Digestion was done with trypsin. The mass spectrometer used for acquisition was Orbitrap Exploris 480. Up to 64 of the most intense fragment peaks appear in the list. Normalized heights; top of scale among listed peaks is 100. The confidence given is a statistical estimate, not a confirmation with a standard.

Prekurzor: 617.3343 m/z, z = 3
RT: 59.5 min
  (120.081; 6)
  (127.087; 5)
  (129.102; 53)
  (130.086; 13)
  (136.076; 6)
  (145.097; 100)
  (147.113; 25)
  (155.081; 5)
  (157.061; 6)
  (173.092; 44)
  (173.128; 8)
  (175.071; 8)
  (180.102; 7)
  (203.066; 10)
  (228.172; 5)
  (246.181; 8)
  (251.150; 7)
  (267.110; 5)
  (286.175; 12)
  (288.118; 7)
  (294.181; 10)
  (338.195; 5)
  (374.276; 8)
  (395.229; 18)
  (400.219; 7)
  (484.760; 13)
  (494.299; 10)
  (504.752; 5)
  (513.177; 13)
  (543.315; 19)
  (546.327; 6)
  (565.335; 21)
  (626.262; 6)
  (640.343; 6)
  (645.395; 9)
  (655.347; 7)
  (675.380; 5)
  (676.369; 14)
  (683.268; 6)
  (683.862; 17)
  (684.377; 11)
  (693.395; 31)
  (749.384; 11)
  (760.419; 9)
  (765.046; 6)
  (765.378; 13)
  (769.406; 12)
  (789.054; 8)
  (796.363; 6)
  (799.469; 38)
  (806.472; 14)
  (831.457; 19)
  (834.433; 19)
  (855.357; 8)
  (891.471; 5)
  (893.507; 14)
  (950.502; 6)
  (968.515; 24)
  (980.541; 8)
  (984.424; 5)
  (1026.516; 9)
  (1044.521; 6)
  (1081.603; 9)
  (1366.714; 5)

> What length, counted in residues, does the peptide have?
Residues: 17.

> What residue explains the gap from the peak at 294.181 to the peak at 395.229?
For a gap of 101.048, the match is threonine (T), with residue mass 101.048.

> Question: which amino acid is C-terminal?
K, that is, lysine.

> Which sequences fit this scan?
SDVKLPETSSIQAVTFK (confident)

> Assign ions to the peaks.
147.113 y1; 294.181 y2; 395.229 y3; 494.299 y4; 565.335 y5; 693.395 y6; 806.472 y7; 893.507 y8; 980.541 y9; 1081.603 y10; 203.066 b2; 543.315 b5; 769.406 b7; 1044.521 b10; 129.102 y1-H2O; 130.086 y1-NH3; 675.380 y6-H2O; 676.369 y6-NH3; 338.195 y6-H2O²⁺; 1026.516 b10-H2O; 175.071 a2; 400.219 int SIQA; 120.081 immonium F

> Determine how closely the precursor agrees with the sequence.
Computed m/z 617.3350, giving -1.2 ppm error.